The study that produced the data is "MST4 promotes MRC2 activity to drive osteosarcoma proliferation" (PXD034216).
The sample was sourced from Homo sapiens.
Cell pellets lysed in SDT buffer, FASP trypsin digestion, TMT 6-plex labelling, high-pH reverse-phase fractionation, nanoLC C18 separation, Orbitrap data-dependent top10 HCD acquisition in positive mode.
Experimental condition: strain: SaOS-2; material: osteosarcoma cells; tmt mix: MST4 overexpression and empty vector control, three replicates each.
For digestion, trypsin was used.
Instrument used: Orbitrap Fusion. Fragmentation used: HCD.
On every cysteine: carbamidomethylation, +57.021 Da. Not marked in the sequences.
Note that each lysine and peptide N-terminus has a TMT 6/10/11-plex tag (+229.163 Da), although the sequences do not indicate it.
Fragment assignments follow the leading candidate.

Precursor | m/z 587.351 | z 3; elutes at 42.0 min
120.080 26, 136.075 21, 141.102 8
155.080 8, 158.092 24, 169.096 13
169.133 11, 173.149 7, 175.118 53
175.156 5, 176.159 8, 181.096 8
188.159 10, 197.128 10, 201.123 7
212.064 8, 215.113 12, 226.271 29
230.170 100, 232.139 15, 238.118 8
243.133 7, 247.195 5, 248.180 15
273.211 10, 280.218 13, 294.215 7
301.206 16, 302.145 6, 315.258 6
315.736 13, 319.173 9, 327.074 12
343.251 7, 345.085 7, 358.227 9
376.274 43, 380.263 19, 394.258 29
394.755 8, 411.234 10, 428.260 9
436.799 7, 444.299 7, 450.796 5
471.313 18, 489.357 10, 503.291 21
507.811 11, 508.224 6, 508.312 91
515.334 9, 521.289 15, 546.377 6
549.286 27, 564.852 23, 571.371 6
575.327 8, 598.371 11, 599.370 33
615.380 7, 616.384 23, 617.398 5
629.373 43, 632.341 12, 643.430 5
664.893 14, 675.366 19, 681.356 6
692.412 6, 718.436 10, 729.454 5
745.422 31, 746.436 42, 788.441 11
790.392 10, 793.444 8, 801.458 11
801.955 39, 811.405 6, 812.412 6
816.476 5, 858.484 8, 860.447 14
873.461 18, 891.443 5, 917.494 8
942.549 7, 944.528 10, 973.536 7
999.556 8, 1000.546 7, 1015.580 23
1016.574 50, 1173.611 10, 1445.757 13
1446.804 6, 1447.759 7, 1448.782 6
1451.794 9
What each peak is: 230.170 whole tag, 508.312 b5^2, 175.118 y1, 629.373 b7^2, 745.422 y7, 394.258 b3^2, 158.092 y1-NH3, 564.852 b6^2, 503.291 y5, 232.139 y2, 664.893 b8^2, 860.447 y8, 632.341 y6, 215.113 y2-NH3, 1173.611 y11, 319.173 y3, 973.536 y9, 294.215 b1^2, 302.145 y3-NH3, 450.796 b4^2
Matches:
1. KAEIDIEAISGR: very high
Formula: C71[13C]8H136N18[15N]2O24; Intensity explained: 35%; Bond coverage: 10 of 11; Protein match: Chromodomain-helicase-DNA-binding protein 9 (CHD9, Q3L8U1); Position in protein: 1429-1440; Organism: Homo sapiens; Precursor neutral mass: 1759.031 Da; Order not shown by the fragments: A2-E3